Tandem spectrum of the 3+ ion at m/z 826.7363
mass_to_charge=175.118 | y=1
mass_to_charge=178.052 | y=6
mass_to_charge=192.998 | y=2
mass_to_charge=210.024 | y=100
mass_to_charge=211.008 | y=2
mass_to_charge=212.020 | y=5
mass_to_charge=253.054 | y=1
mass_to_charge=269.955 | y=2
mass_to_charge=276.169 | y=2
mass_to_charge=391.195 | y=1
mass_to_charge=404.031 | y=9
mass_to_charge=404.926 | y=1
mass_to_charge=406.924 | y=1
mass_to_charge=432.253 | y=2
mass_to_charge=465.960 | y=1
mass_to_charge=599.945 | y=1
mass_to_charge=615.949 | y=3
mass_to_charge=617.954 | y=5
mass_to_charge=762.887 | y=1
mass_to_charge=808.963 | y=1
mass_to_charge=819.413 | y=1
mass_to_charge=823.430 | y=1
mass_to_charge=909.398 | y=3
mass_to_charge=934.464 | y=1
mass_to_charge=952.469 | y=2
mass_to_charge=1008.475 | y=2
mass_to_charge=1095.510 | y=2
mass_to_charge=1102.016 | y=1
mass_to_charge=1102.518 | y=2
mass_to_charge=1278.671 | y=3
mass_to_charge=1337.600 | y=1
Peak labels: y1 +R at 175.118; y4 +SAV at 432.253; y7 +YID at 823.430; y8 +E at 952.469; y11 +PTK at 1278.671; y15++ at 819.413; y17++ +MV at 934.464; y20++ +DGY at 1102.016; b2 +FK at 276.169; b3 +D at 391.195; y20++ isotope at 1102.518
ID: FKDGYMVSSGQPTKEYIDSAVR [high, 90%]
Modified residues: none | Formula: C109H168N28O36S | Monoisotopic mass: 2477.1897 Da | Share of listed intensity explained: 10% | Bonds covered: 9 of 21 | Protein: Small ribosomal subunit protein uS3y (RPS3B, Q9M339) | Residues: 152-173 | Species: Arabidopsis thaliana | Observed mass: 2477.187 Da | Order not fixed by the main ion series: F1-K2, G4-Y5, M6-V7, S8-Q11, P12-K14, Y16-D18, S19-V21

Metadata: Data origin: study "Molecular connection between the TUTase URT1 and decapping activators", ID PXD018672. Species of origin: Arabidopsis thaliana. Digestion: trypsin.